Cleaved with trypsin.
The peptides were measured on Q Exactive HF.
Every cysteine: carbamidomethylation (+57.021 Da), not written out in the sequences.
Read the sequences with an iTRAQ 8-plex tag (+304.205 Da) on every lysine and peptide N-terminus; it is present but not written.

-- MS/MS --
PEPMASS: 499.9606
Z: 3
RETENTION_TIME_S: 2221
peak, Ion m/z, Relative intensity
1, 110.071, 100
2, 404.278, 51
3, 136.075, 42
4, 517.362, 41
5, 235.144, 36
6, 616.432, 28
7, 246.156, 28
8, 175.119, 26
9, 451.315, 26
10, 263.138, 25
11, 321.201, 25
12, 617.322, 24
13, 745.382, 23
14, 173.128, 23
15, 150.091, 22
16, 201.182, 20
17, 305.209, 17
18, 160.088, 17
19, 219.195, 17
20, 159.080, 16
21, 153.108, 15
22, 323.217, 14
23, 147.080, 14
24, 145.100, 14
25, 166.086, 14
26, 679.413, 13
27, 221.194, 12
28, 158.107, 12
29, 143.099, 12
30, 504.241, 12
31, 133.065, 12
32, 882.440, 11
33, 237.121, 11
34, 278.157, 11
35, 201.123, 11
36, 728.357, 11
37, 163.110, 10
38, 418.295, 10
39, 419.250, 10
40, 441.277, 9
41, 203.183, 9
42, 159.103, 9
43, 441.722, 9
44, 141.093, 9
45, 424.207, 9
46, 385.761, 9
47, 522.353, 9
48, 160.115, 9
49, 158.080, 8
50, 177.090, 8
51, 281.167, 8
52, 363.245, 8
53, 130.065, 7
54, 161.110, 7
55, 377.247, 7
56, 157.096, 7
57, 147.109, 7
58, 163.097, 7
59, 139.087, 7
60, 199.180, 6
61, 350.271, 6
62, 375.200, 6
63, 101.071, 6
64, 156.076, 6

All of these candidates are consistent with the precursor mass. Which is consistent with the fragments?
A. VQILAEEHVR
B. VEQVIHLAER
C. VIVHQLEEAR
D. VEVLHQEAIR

C, which is VIVHQLEEAR. b and y ions matched to peaks: 2 for A, 4 for B, 13 for C and 2 for D.

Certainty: 0.99
Interpreted peaks: imm Q (101.071); imm H (110.071); y1 (175.119); y2 (246.156); intact tag (305.209); y3 (375.200); b4^2 (377.247); b1 (404.278); b5^2 (441.277); y7^2 (441.722); y4 (504.241); b2 (517.362); b3 (616.432); y5 (617.322); y6-17 (728.357); y6 (745.382); y7 (882.440)